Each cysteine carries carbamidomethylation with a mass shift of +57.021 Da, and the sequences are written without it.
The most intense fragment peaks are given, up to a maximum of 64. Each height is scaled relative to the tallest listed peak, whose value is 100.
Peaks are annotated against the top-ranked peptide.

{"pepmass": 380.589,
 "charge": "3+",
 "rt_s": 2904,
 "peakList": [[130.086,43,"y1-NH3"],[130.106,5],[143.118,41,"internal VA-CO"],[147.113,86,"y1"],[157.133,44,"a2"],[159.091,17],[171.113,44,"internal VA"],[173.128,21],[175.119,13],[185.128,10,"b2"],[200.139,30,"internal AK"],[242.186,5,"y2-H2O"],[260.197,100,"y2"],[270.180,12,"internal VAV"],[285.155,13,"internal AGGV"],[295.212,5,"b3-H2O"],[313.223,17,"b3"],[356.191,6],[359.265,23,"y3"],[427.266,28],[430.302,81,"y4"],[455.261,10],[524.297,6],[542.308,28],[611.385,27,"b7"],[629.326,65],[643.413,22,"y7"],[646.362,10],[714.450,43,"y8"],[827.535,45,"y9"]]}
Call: LAKLAGGVAVIK
Assignment confidence: weak
Competing matches: LAKLAGGVAVLK, weak
Leucine and isoleucine cannot be told apart here.
Measured neutral mass: 1138.745 Da

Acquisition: The protease here was trypsin. The peptides were measured on Q Exactive.